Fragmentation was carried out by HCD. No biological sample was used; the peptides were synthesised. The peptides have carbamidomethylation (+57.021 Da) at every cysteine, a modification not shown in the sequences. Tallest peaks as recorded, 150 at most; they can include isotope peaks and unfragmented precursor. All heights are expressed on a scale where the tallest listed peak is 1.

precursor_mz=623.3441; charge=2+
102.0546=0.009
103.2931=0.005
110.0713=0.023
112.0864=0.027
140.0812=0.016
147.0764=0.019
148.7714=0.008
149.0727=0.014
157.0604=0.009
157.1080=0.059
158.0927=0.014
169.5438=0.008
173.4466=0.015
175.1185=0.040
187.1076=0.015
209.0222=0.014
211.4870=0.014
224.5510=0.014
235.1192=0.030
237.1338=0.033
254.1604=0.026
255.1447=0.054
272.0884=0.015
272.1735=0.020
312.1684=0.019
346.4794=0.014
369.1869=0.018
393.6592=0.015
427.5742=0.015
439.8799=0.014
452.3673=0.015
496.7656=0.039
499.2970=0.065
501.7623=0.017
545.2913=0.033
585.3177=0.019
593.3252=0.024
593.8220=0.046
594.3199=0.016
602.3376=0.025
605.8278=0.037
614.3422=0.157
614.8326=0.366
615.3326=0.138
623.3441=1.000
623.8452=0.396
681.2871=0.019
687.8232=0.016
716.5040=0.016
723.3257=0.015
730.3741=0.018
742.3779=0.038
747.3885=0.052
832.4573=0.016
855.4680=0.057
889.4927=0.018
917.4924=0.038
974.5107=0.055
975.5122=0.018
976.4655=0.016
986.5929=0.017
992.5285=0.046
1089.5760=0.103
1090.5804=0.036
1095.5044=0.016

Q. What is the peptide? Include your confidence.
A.
#1 RPHLGGELGGPR	high

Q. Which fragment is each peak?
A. y1 at 175.1185; y2 at 272.1735; y5 at 499.2970; y8 at 742.3779; y9 at 855.4680; y10 at 992.5285; y10²⁺ at 496.7656; y11 at 1089.5760; y11²⁺ at 545.2913; b2 at 254.1604; b7 at 747.3885; b9 at 917.4924; b10 at 974.5107; y1-H2O at 157.1080; y1-NH3 at 158.0927; y2-NH3 at 255.1447; y3-NH3 at 312.1684; y4-NH3 at 369.1869; b2-NH3 at 237.1338; a9 at 889.4927; precursor-H2O²⁺ at 614.3422; precursor-NH3²⁺ at 614.8326; precursor²⁺ at 623.3441; internal PH at 235.1192; immonium E at 102.0546; immonium H at 110.0713; immonium R-NH3 at 112.0864; precursor-NH3²⁺+i at 615.3326; precursor²⁺+i at 623.8452; b10+i at 975.5122; y11+i at 1090.5804